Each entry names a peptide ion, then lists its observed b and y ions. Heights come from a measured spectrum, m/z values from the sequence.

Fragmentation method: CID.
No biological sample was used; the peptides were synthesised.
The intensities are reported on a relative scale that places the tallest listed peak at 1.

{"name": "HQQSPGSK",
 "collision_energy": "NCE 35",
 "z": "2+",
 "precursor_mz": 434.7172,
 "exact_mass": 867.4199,
 "peakList": [[147.113, 0.20, "y1"], [234.145, 0.27, "y2"], [241.111, 0.03, "b4^2+"], [266.125, 0.81, "b2"], [289.638, 0.03, "b5^2+"], [291.166, 0.17, "y3"], [318.148, 0.08, "b6^2+"], [361.664, 0.10, "b7^2+"], [366.188, 0.10, "y7^2+"], [388.219, 0.59, "y4"], [475.251, 0.21, "y5"], [481.215, 0.23, "b4"], [578.268, 0.06, "b5"], [603.310, 0.98, "y6"], [635.290, 0.16, "b6"], [722.322, 0.29, "b7"], [731.368, 1.00, "y7"]]}

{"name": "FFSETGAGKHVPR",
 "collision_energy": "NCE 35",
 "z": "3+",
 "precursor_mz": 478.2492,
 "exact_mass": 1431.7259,
 "peakList": [[175.119, 0.01, "y1"], [186.124, 0.01, "y3^2+"], [254.653, 0.02, "y4^2+"], [272.172, 0.01, "y2"], [295.144, 0.07, "b2"], [318.701, 0.01, "y5^2+"], [347.211, 0.01, "y6^2+"], [371.240, 0.01, "y3"], [382.176, 0.01, "b3"], [411.241, 0.02, "y8^2+"], [461.764, 0.03, "y9^2+"], [463.224, 0.01, "b9^2+"], [508.299, 0.02, "y4"], [511.219, 0.01, "b4"], [526.286, 0.05, "y10^2+"], [531.754, 0.01, "b10^2+"], [569.802, 1.00, "y11^2+"], [581.288, 0.01, "b11^2+"], [612.266, 0.01, "b5"], [629.814, 0.01, "b12^2+"], [636.394, 0.01, "y5"], [643.336, 0.06, "y12^2+"], [669.288, 0.01, "b6"], [693.415, 0.01, "y6"], [740.325, 0.01, "b7"], [764.453, 0.01, "y7"], [797.346, 0.01, "b8"], [821.474, 0.01, "y8"], [922.522, 0.01, "y9"], [925.441, 0.01, "b9"], [1051.564, 0.01, "y10"], [1062.500, 0.01, "b10"]]}

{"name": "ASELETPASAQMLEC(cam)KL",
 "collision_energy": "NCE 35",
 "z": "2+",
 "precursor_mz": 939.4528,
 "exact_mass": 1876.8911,
 "peakList": [[288.119, 0.01, "b3"], [401.203, 0.03, "b4"], [420.228, 0.10, "y3"], [530.246, 0.05, "b5"], [540.265, 0.01, "y9^2+"], [549.270, 0.16, "y4"], [624.310, 0.03, "y11^2+"], [631.293, 0.14, "b6"], [662.354, 0.15, "y5"], [674.834, 0.03, "y12^2+"], [728.346, 0.01, "b7"], [739.355, 0.01, "y13^2+"], [793.395, 0.13, "y6"], [795.897, 0.12, "y14^2+"], [799.383, 0.07, "b8"], [860.418, 0.04, "y15^2+"], [886.415, 0.07, "b9"], [921.453, 0.29, "y7"], [957.452, 0.03, "b10"], [992.490, 0.09, "y8"], [1079.522, 0.16, "y9"], [1085.511, 0.07, "b11"], [1150.559, 0.04, "y10"], [1216.551, 0.10, "b12"], [1247.612, 1.00, "y11"], [1329.635, 0.15, "b13"], [1348.660, 0.39, "y12"], [1458.678, 0.10, "b14"], [1477.703, 0.08, "y13"], [1590.787, 0.01, "y14"], [1618.709, 0.03, "b15"], [1719.829, 0.01, "y15"]]}

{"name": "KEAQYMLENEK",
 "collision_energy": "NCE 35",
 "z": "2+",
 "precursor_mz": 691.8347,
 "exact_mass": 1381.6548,
 "peakList": [[258.145, 0.15, "b2"], [276.155, 0.06, "y2"], [316.666, 0.01, "y5^2+"], [329.182, 0.08, "b3"], [376.176, 0.01, "b6^2+"], [382.186, 0.01, "y6^2+"], [390.198, 0.33, "y3"], [457.241, 0.07, "b4"], [497.239, 0.01, "b8^2+"], [519.241, 0.36, "y4"], [527.747, 0.02, "y8^2+"], [554.261, 0.03, "b9^2+"], [563.266, 0.02, "y9^2+"], [618.782, 0.06, "b10^2+"], [620.304, 0.17, "b5"], [627.787, 0.01, "y10^2+"], [632.325, 0.46, "y5"], [751.344, 0.24, "b6"], [763.365, 0.57, "y6"], [864.428, 0.31, "b7"], [926.429, 0.77, "y7"], [993.471, 0.44, "b8"], [1054.487, 0.24, "y8"], [1107.514, 0.14, "b9"], [1125.525, 1.00, "y9"], [1236.557, 0.38, "b10"], [1254.567, 0.91, "y10"]]}

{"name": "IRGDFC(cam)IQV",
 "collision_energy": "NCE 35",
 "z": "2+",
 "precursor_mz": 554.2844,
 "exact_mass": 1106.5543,
 "peakList": [[246.145, 0.19, "y2"], [270.192, 0.03, "b2"], [295.158, 0.01, "b5^2+"], [327.214, 0.01, "b3"], [359.229, 0.06, "y3"], [375.174, 0.08, "b6^2+"], [431.716, 0.37, "b7^2+"], [442.241, 0.05, "b4"], [495.745, 1.00, "b8^2+"], [497.742, 0.03, "y8^2+"], [589.309, 0.06, "b5"], [666.328, 0.02, "y5"], [749.340, 0.22, "b6"], [781.355, 0.01, "y6"], [838.376, 0.02, "y7"], [862.424, 0.55, "b7"], [990.483, 0.06, "b8"], [994.477, 0.01, "y8"]]}

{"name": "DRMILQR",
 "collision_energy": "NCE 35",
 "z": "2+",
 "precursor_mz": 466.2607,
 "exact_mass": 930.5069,
 "peakList": [[175.119, 0.10, "y1"], [265.176, 0.01, "y4^2+"], [272.135, 0.03, "b2"], [303.178, 0.02, "y2"], [315.176, 0.01, "b5^2+"], [379.205, 0.02, "b6^2+"], [403.176, 0.02, "b3"], [408.747, 1.00, "y6^2+"], [416.262, 0.07, "y3"], [516.260, 0.05, "b4"], [529.346, 0.06, "y4"], [629.344, 0.06, "b5"], [660.386, 0.10, "y5"], [757.403, 0.11, "b6"], [816.487, 0.01, "y6"]]}